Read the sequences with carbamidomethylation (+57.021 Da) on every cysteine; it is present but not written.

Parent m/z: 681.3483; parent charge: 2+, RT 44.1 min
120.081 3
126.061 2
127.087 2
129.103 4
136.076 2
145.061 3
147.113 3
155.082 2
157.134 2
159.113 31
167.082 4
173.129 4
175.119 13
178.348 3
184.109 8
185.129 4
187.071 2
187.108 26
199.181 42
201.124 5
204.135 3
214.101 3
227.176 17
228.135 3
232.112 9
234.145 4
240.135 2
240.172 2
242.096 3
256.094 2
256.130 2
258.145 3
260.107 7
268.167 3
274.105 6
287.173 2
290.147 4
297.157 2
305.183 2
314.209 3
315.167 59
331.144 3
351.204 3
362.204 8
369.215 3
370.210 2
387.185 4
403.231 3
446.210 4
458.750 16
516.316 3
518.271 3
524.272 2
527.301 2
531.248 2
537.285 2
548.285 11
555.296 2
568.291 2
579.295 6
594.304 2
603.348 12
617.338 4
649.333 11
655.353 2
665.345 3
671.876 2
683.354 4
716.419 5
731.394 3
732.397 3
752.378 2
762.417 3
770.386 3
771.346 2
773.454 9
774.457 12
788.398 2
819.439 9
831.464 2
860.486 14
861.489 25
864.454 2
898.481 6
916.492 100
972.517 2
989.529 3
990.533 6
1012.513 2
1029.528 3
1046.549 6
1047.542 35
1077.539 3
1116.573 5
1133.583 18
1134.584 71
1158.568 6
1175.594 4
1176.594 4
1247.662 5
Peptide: SVQMPGLTWGASK [very high]
Mods: none; Chemical formula: C60H96N16O18S; Monoisotopic mass: 1360.6809 Da; Error: +0.8 ppm; Share of listed intensity explained: 49%; Bonds covered: 11 of 12; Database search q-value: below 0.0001
Peak assignments:
internal-PG-CO: 127.09
y1-H2O: 129.10
y1: 147.11
internal-PG: 155.08
a2: 159.11
b2: 187.11
internal-VQ: 228.14
internal-QM-CO: 232.11
y2: 234.15
internal-QM: 260.11
internal-PGL: 268.17
a3: 287.17
b3-H2O: 297.16
y3: 305.18
b3: 315.17
y4: 362.20
internal-PGLT: 369.22
b4: 446.21
y9 2+: 458.75
y10 2+: 524.27
y5: 548.29
internal-PGLTW: 555.30
y11-H2O 2+: 579.30
y6: 649.33
y7: 762.42
y8: 819.44
y9-H2O: 898.48
y9: 916.49
y10-H2O: 1029.53
y10: 1047.54
y11-NH3: 1158.57
y11: 1175.59
y11 iso1: 1176.59

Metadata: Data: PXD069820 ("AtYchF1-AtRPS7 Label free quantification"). Sample from Arabidopsis thaliana. enzyme=trypsin. The instrument in this experiment was Orbitrap Fusion Lumos; ions were fragmented by HCD.